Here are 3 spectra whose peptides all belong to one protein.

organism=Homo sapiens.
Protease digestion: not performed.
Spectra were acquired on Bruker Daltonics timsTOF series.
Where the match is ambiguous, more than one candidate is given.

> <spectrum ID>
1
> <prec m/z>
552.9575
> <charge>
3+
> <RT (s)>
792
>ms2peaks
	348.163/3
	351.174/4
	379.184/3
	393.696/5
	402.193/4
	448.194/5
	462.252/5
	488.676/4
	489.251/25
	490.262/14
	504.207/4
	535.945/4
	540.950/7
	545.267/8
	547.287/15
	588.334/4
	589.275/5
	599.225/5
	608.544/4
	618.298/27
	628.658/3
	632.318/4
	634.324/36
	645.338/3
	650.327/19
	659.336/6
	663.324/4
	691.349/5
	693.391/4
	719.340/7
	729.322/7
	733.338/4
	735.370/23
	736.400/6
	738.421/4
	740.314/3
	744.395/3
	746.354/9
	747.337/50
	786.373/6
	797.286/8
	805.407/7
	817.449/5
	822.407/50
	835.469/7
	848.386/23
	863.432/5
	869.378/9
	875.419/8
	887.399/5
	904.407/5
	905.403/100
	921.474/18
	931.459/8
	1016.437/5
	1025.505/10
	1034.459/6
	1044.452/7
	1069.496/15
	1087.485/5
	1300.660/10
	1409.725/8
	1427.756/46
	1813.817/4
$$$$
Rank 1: TQKSYKVSTSGPRAF, 99%
Peaks accounted for: 490.262 = y4, 547.287 = y5 +G, 634.324 = y6 +S, 735.370 = y7 +T, 822.407 = y8 +S, 921.474 = y9 +V, 650.327 = y12++ +SYK, 1427.756 = y13 +K, 736.400 = b6, 835.469 = b7 +V, 805.407 = y8-NH3, 1409.725 = y13-H2O, 719.340 = b6-NH3, 817.449 = b7-H2O
Probably mixed in: AEGTEEGARW/2 at m/z 553.24, with 489.251 = y4, 618.298 = y5, 747.337 = y6, 848.386 = y7, 905.403 = y8, 1034.459 = y9

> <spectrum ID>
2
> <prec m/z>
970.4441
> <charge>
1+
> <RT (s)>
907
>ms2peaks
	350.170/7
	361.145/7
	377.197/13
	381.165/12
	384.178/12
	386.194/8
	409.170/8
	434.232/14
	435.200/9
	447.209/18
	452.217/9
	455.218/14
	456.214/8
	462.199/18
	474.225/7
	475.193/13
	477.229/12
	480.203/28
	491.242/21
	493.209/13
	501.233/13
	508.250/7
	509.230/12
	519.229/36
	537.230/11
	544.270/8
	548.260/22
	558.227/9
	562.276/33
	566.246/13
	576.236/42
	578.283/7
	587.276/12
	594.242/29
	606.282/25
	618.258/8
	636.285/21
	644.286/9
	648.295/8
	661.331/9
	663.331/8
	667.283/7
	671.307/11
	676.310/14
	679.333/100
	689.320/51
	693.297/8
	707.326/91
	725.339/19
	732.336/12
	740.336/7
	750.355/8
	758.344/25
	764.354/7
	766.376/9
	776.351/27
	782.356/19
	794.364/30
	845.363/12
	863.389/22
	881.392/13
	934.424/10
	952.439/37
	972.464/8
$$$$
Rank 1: TSGYAGGLSSA, 99%
Peaks accounted for: 377.197 = y4, 434.232 = y5 +G, 491.242 = y6 +G, 562.276 = y7 +A, 725.339 = y8 +Y, 782.356 = y9 +G, 409.170 = b4, 480.203 = b5 +A, 537.230 = b6 +G, 594.242 = b7 +G, 707.326 = b8 +L, 794.364 = b9 +S, 881.392 = b10 +S, 544.270 = y7-H2O, 764.354 = y9-H2O, 462.199 = b5-H2O, 519.229 = b6-H2O, 576.236 = b7-H2O, 689.320 = b8-H2O, 776.351 = b9-H2O, 863.389 = b10-H2O, 509.230 = a6, 566.246 = a7, 679.333 = a8, 766.376 = a9, 952.439 = precursor-H2O

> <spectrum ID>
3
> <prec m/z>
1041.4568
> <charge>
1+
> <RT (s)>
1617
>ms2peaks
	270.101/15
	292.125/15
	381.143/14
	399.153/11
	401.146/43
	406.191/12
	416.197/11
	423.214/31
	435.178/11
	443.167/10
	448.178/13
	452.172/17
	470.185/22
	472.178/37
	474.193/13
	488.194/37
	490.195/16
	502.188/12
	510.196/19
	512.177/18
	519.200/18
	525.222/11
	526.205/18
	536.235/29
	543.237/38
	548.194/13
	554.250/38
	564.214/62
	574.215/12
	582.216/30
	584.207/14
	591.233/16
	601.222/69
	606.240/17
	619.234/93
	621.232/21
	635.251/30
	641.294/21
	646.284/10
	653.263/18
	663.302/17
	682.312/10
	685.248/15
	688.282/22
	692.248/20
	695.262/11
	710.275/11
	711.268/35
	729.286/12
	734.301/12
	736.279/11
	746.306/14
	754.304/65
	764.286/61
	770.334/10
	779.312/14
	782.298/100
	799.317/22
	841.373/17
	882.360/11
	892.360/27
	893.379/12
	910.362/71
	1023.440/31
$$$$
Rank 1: AEAESMYQI, 99%
Peaks accounted for: 423.214 = y3 +YQI, 554.250 = y4 +M, 641.294 = y5 +S, 770.334 = y6 +E, 841.373 = y7 +A, 488.194 = b5, 619.234 = b6 +M, 782.298 = b7 +Y, 910.362 = b8 +Q, 470.185 = b5-H2O, 601.222 = b6-H2O, 764.286 = b7-H2O, 892.360 = b8-H2O, 591.233 = a6, 754.304 = a7, 882.360 = a8, 1023.440 = precursor-H2O, 510.196 = int. SMYQ

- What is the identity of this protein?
  Keratin, type II cytoskeletal 8 (KRT8, P05787).

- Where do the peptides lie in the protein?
  TQKSYKVSTSGPRAF (6-20), AEAESMYQI (276-284), TSGYAGGLSSA (416-426).

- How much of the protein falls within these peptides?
  35 of 483 residues; coverage 7%.